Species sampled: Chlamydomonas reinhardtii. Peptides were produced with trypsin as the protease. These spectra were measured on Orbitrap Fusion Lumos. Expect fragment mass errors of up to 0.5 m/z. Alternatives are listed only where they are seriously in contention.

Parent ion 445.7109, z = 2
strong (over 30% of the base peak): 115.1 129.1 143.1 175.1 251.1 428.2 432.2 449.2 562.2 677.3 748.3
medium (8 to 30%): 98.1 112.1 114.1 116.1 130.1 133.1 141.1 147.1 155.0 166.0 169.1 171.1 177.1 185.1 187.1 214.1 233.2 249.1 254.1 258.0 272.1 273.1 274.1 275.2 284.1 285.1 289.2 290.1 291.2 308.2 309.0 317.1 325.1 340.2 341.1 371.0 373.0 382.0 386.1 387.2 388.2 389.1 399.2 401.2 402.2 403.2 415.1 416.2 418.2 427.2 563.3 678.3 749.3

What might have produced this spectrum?
AAADIC[+57.0215]NR
Confidence: 0.99
Also possible: nothing close

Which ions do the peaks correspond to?
115.1 [a2], 143.1 [b2], 175.1 [y1], 562.2 [y4], 449.2 [y3], 748.3 [y6], 677.3 [y5], 432.2 [y3-NH3], 749.3 [y6 iso1], 214.1 [b3], 289.2 [y2], 563.3 [y4 iso1], 678.3 [y5 iso1]

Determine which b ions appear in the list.
b2 and b3.

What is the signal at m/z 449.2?
m/z 449.2 represents y3, namely the last 3 residues (CNR), charge 1+.

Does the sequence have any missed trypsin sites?
None.

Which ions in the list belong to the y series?
y1, y2, y3, y4, y5 and y6.